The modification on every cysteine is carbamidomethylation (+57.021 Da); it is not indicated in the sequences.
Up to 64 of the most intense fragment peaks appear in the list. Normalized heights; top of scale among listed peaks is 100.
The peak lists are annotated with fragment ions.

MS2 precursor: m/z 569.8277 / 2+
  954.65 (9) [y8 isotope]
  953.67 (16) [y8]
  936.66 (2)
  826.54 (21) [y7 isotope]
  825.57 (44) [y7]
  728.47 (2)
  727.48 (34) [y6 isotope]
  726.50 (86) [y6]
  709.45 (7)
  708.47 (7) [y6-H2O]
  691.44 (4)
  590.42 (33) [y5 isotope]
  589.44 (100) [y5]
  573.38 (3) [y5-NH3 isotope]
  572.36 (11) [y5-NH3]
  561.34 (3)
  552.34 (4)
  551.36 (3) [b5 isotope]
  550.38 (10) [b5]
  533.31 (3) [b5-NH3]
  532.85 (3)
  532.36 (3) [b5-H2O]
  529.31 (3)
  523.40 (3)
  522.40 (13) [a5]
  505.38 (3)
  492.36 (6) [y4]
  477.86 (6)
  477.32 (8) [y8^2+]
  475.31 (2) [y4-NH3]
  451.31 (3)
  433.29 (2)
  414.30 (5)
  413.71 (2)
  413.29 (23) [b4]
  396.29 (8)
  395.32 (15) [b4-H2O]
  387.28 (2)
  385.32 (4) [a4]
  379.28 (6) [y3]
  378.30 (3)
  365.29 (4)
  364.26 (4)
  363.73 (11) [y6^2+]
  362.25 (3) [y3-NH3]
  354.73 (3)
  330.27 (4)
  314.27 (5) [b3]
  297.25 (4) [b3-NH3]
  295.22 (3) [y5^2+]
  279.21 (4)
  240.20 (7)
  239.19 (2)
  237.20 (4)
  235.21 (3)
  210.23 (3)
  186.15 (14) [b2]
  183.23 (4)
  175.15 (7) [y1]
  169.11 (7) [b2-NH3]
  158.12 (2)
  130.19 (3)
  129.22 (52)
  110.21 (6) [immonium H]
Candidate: GQKVHPLGFR (prob. 0.99)
PTMs: none | Formula: C52H83N17O12 | Theoretical neutral mass: 1137.6407 Da | Precursor mass error: +0.1 ppm | Share of listed intensity explained: 76% | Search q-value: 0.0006 | Protein: Small ribosomal subunit protein uS3c (rps3, Q08365) | Position in protein: 2-11 | Taxon: Chlamydomonas reinhardtii | Neutral mass: 1137.641 Da

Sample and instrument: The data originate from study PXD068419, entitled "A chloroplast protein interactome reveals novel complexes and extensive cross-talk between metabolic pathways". Sample species: Chlamydomonas reinhardtii. Peptides were generated by digestion with trypsin. Spectrometer: Orbitrap Fusion Lumos. The fragment scans are low resolution (about ±0.5 m/z).